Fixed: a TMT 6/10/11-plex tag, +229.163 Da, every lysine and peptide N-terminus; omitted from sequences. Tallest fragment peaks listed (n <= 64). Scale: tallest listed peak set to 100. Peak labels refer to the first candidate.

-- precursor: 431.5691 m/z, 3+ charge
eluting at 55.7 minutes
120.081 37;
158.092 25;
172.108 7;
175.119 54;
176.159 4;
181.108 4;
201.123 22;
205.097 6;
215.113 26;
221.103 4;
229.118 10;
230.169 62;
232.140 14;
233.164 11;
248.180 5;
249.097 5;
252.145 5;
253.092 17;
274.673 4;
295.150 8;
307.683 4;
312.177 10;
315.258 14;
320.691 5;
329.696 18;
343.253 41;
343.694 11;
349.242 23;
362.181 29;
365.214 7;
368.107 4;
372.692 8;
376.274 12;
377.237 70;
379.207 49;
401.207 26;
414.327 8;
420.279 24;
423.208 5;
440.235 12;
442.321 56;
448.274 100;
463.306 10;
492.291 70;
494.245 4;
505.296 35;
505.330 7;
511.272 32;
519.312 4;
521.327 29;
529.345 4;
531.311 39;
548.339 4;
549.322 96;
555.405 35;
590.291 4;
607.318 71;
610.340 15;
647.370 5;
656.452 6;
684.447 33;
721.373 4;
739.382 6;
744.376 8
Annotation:
- 175.119: y1
- 232.140: y2
- 379.207: y3
- 492.291: y4
- 607.318: y5
- 744.376: y6
- 372.692: y6^2+
- 377.237: b1
- 448.274: b2
- 549.322: b3
- 343.694: b4^2+
- 401.207: b5^2+
- 158.092: y1-NH3
- 215.113: y2-NH3
- 362.181: y3-NH3
- 590.291: y5-NH3
- 531.311: b3-H2O
- 349.242: a1
- 420.279: a2
- 521.327: a3
- 201.123: int(DI-CO)
- 205.097: int(FG)
- 229.118: int(DI)
- 253.092: int(HD)
- 120.081: imm. F
- 230.169: whole tag
Possible identities: {"FATHDIFGR": "99%"}
Mods: only the fixed ones | Calculated mass: 1291.6876 Da | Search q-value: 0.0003 | Protein: Rho GTPase activating protein at 71E, isoform D (RhoGAP71E, B7Z058) | Residues: 230-238 | Organism: Drosophila melanogaster | Observed mass: 1291.685 Da | Order not shown by the fragments: none

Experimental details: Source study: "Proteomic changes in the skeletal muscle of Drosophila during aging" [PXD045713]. Sample from Drosophila melanogaster. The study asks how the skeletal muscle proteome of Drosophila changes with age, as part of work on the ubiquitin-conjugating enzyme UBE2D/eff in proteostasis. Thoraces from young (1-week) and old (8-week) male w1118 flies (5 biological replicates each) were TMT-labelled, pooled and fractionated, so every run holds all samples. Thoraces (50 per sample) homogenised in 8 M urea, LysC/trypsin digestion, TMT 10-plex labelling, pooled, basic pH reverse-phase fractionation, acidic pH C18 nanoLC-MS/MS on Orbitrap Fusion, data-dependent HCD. Experimental condition: run type: fraction series; strain: w1118; material: thorax (skeletal muscle), male; mixed conditions: age 1 week and 8 weeks; fraction: 4. enzyme=trypsin. Measured on Orbitrap Fusion (HCD).